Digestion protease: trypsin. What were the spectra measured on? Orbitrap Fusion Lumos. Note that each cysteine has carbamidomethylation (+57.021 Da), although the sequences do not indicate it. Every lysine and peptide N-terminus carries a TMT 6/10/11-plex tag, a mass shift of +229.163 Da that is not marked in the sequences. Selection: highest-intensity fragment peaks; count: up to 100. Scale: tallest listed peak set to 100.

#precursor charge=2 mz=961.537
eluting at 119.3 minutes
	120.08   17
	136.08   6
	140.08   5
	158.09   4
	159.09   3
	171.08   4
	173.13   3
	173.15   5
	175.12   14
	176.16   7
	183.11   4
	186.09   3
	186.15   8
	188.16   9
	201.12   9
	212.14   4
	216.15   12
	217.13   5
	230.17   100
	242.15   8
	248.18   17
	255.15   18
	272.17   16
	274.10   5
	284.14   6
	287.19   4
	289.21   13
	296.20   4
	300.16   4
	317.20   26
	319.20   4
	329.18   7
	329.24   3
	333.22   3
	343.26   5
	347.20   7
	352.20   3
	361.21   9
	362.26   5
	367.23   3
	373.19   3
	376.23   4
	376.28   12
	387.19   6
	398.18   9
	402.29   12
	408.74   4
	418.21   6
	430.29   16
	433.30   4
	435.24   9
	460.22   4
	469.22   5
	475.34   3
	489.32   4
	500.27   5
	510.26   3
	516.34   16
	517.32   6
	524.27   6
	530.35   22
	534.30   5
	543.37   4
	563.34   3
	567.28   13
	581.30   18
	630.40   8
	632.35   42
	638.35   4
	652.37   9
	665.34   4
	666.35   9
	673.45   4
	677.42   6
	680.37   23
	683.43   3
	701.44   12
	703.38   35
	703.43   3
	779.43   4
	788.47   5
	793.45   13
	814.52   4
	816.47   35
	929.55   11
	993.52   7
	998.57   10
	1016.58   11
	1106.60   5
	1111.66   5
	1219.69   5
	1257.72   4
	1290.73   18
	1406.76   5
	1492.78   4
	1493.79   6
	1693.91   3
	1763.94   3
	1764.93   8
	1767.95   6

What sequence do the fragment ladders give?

The precursor appears at m/z 961.537 with charge 2+; its neutral mass is 1921.059 Da.

The y-ion series, read from the C-terminus, with a start of 19.018 (water plus a proton):
y1 175.12: +156.10 = R
y2 272.17: +97.05 = P
y3 435.24: +163.07 = Y
y4 534.30: +99.06 = V
y5 665.34: +131.04 = M
y ion 993.52: +328.18 = a stretch of undetermined residues
y ion 1106.60: +113.08 = L/I
y ion 1219.69: +113.09 = L/I
y ion 1290.73: +71.04 = A
y ion 1492.78: +202.05 = a gap that may be D + S (this step gives no order)
From: last y ion; to: whole peptide (MH+); difference: 429.29 = a gap that may be L/I + S, or T + V, after taking off the terminal +229.16 (this step gives no order)

Stepping through the b ions from the N-terminus, beginning from a proton (1.007):
b1 317.20: +316.19 = S with the terminal +229.16
b2 430.29: +113.09 = L/I
b3 517.32: +87.03 = S
b4 632.35: +115.03 = D
b5 703.38: +71.03 = A
b6 816.47: +113.09 = L/I
b7 929.55: +113.08 = L/I
b8 1016.58: +87.03 = S
b10 1257.72: +241.14 = a gap that may be L/I + Q (this step gives no order)

The steps fix SLSDALLS<241.14>MVYPR, where a mass stands for residues that they leave open. L = Leu or Ile.

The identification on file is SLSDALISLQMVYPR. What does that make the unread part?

241.14 Da is LQ, whose residues add up to 241.143.
Whole peptide: calculated 1921.055 Da, measured 1921.059.

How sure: very high
Matched peaks: 136.08 = Imm-Y, 158.09 = y1-NH3+, 175.12 = y1+, 230.17 = whole tag, 255.15 = y2-NH3+, 272.17 = y2+, 274.10 = internal-SDA, 289.21 = a1+, 300.16 = internal-DAL, 317.20 = b1+, 329.18 = internal-SLQ, 373.19 = internal-LQM, 387.19 = internal-LSDA, 402.29 = a2+, 418.21 = y3-NH3+, 430.29 = b2+, 435.24 = y3+, 460.22 = internal-SLQM, 489.32 = a3+, 517.32 = b3+, 534.30 = y4+, 632.35 = b4+, 665.34 = y5+, 703.38 = b5+, 788.47 = a6+, 816.47 = b6+, 929.55 = b7+, 993.52 = y8+, 998.57 = b8-H2O+, 1016.58 = b8+, 1106.60 = y9+, 1111.66 = b9-H2O+, 1219.69 = y10+, 1257.72 = b10+, 1290.73 = y11+, 1492.78 = y13+, 1493.79 = y13+ M+1